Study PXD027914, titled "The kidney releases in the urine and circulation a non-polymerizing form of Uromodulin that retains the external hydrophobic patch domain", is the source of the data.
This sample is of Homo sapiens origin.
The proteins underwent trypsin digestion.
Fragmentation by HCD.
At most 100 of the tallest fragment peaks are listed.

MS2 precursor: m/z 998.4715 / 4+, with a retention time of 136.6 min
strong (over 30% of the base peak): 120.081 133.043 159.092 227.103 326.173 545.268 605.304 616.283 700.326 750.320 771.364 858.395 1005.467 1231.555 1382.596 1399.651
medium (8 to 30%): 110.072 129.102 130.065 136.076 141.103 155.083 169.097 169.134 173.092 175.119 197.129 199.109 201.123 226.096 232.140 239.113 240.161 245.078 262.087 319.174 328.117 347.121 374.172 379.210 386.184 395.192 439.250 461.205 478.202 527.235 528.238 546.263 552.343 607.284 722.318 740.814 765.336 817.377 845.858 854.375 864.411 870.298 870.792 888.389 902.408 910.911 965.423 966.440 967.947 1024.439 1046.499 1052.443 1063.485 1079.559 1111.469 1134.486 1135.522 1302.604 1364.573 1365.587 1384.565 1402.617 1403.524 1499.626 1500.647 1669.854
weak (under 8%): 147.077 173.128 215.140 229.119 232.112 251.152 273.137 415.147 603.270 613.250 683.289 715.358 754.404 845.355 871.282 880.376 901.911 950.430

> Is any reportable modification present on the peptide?
No, nothing to report.

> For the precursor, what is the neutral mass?
Neutral mass: 3989.857 Da; formula: (m/z − 1.00728) × 4.

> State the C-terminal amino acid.
Arginine, written R.

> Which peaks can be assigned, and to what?
175.12 y(1) | 232.14 y(2) | 319.17 y(3) | 545.27 y(5) | 273.14 y(5)^2 | 771.36 y(7) | 386.18 y(7)^2 | 858.40 y(8) | 1005.47 y(9) | 1134.49 y(10) | 1231.56 y(11) | 616.28 y(11)^2 | 1302.60 y(12) | 1399.65 y(13) | 700.33 y(13)^2 | 251.15 b(2) | 722.32 b(6) | 965.42 b(8) | 1052.44 b(9) | 1382.60 b(13) | 854.38 b(16)^2 | 910.91 b(17)^2 | 528.24 y(5)-17 | 607.28 y(11)-18^2 | 1364.57 b(13)-18 | 683.29 b(13)-17^2 | 845.36 b(16)-18^2 | 845.86 b(16)-17^2 | 901.91 b(17)-18^2 | 902.41 b(17)-17^2 | 141.10 int. AP-28 | 169.10 int. AP | 169.13 int. PV-28 | 173.13 int. LS-28 | 197.13 int. PV | 199.11 int. PE-28 | 201.12 int. LS | 215.14 int. TL | 227.10 int. PE | 229.12 int. VE | 245.08 int. DE | 326.17 int. PVE | 347.12 int. SGDS | 374.17 int. PEF | 395.19 int. PAPE | 461.21 int. PEFS | 552.34 int. PVELI | 110.07 immonium H | 120.08 immonium F | 159.09 immonium W | 1365.59 b(13)-18 13C

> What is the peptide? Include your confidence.
LHDNQNGWSGDSAPVELILSDETLPAPEFSPEPESGR - confident

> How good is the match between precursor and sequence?
Taking 998.4712 as the calculated m/z, the error equals +0.3 ppm.

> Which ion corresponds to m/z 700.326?
What appears at m/z 700.326 is y(13)^2, namely the last 13 residues (PAPEFSPEPESGR), charge 2+.